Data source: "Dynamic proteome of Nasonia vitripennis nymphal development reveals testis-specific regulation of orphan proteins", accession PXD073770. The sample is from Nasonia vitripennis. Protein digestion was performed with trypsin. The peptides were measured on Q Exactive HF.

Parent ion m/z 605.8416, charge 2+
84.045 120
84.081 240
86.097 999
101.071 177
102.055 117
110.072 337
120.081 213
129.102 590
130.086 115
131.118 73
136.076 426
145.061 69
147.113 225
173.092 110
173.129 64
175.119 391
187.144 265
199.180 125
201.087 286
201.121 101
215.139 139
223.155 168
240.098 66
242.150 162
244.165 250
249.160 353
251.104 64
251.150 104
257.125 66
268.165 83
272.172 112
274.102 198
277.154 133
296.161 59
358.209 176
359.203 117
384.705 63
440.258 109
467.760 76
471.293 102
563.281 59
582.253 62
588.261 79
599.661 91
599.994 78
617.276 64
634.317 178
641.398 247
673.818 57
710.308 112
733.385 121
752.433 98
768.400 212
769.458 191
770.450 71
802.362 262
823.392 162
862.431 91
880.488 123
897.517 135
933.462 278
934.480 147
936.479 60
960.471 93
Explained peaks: [(147.113, "y1 +K"), (244.165, "y2 +P"), (358.209, "y3 +N"), (471.293, "y4 +I"), (641.398, "y6 +GI"), (769.458, "y7 +Q"), (897.517, "y8 +Q"), (201.087, "b2 +EA"), (129.102, "y1-H2O"), (130.086, "y1-NH3"), (752.433, "y7-NH3"), (880.488, "y8-NH3"), (296.161, "b3-H2O"), (102.055, "a1"), (173.092, "a2"), (84.045, "Imm-E-H2O"), (84.081, "Imm-K-NH3"), (86.097, "Imm-L/I"), (101.071, "Imm-Q")]
Best match: EAIQQGIINPK
How sure: 99%
PTMs: none; Elemental formula: C53H91N15O17; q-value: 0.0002; Source protein: Microtubule-actin cross-linking factor 1 (A0A7M7Q4I4); Protein positions: 1662-1672